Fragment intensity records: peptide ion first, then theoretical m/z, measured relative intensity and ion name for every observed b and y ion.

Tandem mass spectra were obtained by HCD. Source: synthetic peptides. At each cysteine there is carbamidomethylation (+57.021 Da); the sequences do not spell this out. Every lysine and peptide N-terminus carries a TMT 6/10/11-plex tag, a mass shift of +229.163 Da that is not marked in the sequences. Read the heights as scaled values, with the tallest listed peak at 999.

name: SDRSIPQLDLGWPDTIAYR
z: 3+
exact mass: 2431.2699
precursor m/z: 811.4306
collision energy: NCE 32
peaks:
175.119=250 (y1)
294.669=90 (b3²⁺)
317.202=20 (b1)
338.182=140 (y2)
394.727=60 (b5²⁺)
409.219=120 (y3)
418.219=60 (y7²⁺)
432.229=90 (b2)
443.253=60 (b6²⁺)
507.283=230 (b7²⁺)
522.303=60 (y4)
563.825=60 (b8²⁺)
588.330=40 (b3)
621.338=999 (b9²⁺)
623.351=609 (y5)
675.362=40 (b4)
677.880=130 (b10²⁺)
706.391=400 (b11²⁺)
738.378=130 (y6)
788.446=90 (b5)
799.430=150 (b12²⁺)
835.431=689 (y7)
885.499=10 (b6)
905.470=100 (b14²⁺)
955.994=30 (b15²⁺)
1001.031=30 (y17²⁺)
1012.536=30 (b16²⁺)
1013.558=60 (b7)
1021.510=80 (y8)
1048.055=10 (b17²⁺)
1078.532=280 (y9)
1126.642=20 (b8)
1129.586=20 (b18²⁺)
1191.616=250 (y10)
1241.669=160 (b9)
1306.643=120 (y11)
1354.753=20 (b10)
1411.774=150 (b11)
1419.727=50 (y12)
1547.785=10 (y13)
1597.854=30 (b12)
1644.838=50 (y14)

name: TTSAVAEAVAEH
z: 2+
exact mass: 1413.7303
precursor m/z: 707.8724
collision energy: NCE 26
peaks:
156.077=999 (y1)
285.119=290 (y2)
331.218=40 (b1)
356.156=390 (y3)
432.266=20 (b2)
455.225=100 (y4)
519.298=20 (b3)
526.262=100 (y5)
590.335=60 (b4)
655.305=30 (y6)
689.403=170 (b5)
726.342=40 (y7)
760.440=120 (b6)
889.483=190 (b7)
960.520=280 (b8)
1059.588=310 (b9)
1084.527=10 (y11)
1130.625=240 (b10)
1259.668=420 (b11)

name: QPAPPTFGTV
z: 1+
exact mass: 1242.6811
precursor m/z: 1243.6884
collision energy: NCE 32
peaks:
358.229=390 (b1)
455.282=100 (b2)
526.319=490 (b3)
621.324=60 (y6)
623.371=40 (b4)
718.377=999 (y7)
789.414=20 (y8)
821.472=40 (b6)
886.467=90 (y9)
968.540=40 (b7)
1025.562=10 (b8)
1126.609=10 (b9)

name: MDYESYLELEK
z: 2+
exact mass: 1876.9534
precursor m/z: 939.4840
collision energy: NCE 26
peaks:
361.211=200 (b1)
376.276=659 (y1)
476.238=999 (b2)
505.318=310 (y2)
618.402=440 (y3)
639.301=160 (b3)
747.445=270 (y4)
768.344=470 (b4)
855.376=160 (b5)
860.529=250 (y5)
1018.439=310 (b6)
1023.592=170 (y6)
1110.624=370 (y7)
1131.523=210 (b7)
1239.667=200 (y8)
1260.566=450 (b8)
1373.650=210 (b9)
1402.730=689 (y9)
1502.692=340 (b10)
1517.757=210 (y10)

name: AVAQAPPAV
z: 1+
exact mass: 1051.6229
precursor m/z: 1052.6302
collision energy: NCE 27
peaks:
286.176=20 (y3)
301.207=30 (b1)
383.229=350 (y4)
400.276=70 (b2)
454.266=20 (y5)
471.313=80 (b3)
599.371=300 (b4)
670.409=999 (b5)
767.461=50 (b6)
935.551=40 (b8)

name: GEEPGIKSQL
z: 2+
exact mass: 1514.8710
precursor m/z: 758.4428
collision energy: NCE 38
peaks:
287.192=170 (b1)
416.234=609 (b2)
486.308=70 (y7²⁺)
545.277=999 (b3)
585.350=500 (b7²⁺)
628.866=260 (b8²⁺)
642.330=60 (b4)
692.895=380 (b9²⁺)
699.351=220 (b5)
704.450=350 (y4)
812.435=230 (b6)
817.534=90 (y5)
874.556=90 (y6)
971.609=719 (y7)
1100.651=130 (y8)
1229.694=60 (y9)

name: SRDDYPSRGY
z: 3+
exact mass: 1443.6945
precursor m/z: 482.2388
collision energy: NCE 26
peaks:
182.081=2 (y1)
237.155=2 (b2²⁺)
239.103=2 (y2)
290.148=3 (y5²⁺)
294.669=9 (b3²⁺)
352.182=81 (b4²⁺)
433.714=8 (b5²⁺)
482.236=999 (y4)
525.756=2 (b7²⁺)
579.289=18 (y5)
742.352=32 (y6)
857.379=3 (y7)

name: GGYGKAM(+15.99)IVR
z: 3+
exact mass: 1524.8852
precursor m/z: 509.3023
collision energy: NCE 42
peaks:
175.119=999 (y1)
274.187=60 (y2)
287.192=70 (b1)
344.213=90 (b2)
387.271=100 (y3)
461.282=559 (b5²⁺)
496.800=789 (b6²⁺)
507.276=90 (b3)
564.298=60 (b4)
570.318=240 (b7²⁺)
605.344=40 (y5)
626.860=70 (b8²⁺)

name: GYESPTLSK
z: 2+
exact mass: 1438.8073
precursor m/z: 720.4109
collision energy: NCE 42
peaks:
287.192=689 (b1)
376.276=509 (y1)
450.255=509 (b2)
463.308=649 (y2)
576.392=270 (y3)
579.298=999 (b3)
666.330=579 (b4)
677.440=100 (y4)
763.382=40 (b5)
774.492=509 (y5)
861.524=200 (y6)
864.430=260 (b6)
977.514=100 (b7)
990.567=70 (y7)
1064.546=70 (b8)
1153.630=20 (y8)

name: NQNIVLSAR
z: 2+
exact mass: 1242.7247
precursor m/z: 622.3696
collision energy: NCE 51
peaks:
175.119=679 (y1)
246.156=90 (y2)
333.188=80 (y3)
344.213=370 (b1)
446.272=80 (y4)
472.272=509 (b2)
545.341=60 (y5)
586.315=999 (b3)
658.425=30 (y6)
699.399=240 (b4)
772.468=20 (y7)
798.467=50 (b5)
900.526=10 (y8)

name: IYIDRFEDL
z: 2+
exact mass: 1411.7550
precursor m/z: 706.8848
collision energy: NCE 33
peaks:
132.102=40 (y1)
247.129=70 (y2)
343.254=250 (b1)
445.768=150 (b5²⁺)
506.318=110 (b2)
519.303=30 (b6²⁺)
583.824=200 (b7²⁺)
619.402=100 (b3)
641.337=999 (b8²⁺)
679.341=230 (y5)
734.429=220 (b4)
794.368=30 (y6)
907.452=30 (y7)
1070.515=150 (y8)

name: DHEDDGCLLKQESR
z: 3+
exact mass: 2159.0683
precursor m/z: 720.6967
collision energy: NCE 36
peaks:
175.119=330 (y1)
241.632=20 (b2²⁺)
262.151=519 (y2)
345.197=410 (b1)
363.666=30 (b4²⁺)
391.194=50 (y3)
421.180=50 (b5²⁺)
438.759=50 (y5²⁺)
449.691=90 (b6²⁺)
482.256=150 (b2)
495.301=40 (y6²⁺)
519.252=90 (y4)
529.706=160 (b7²⁺)
586.248=50 (b8²⁺)
611.299=90 (b3)
631.858=20 (y8²⁺)
660.369=999 (y9²⁺)
717.882=420 (y10²⁺)
726.326=350 (b4)
775.396=100 (y11²⁺)
821.419=140 (b10²⁺)
839.917=100 (y12²⁺)
841.353=519 (b5)
876.510=80 (y5)
885.448=90 (b11²⁺)
898.374=50 (b6)
908.446=460 (y13²⁺)
949.970=260 (b12²⁺)
989.594=50 (y6)
993.486=220 (b13²⁺)
1058.405=50 (b7)
1171.489=40 (b8)
1319.730=80 (y9)
1434.757=40 (y10)
1549.784=40 (y11)

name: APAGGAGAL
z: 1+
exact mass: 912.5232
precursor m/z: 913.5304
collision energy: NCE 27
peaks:
301.207=480 (b1)
398.260=40 (b2)
445.241=30 (y6)
469.297=180 (b3)
526.319=120 (b4)
583.340=130 (b5)
613.330=999 (y8)
654.377=230 (b6)
711.399=150 (b7)
782.436=390 (b8)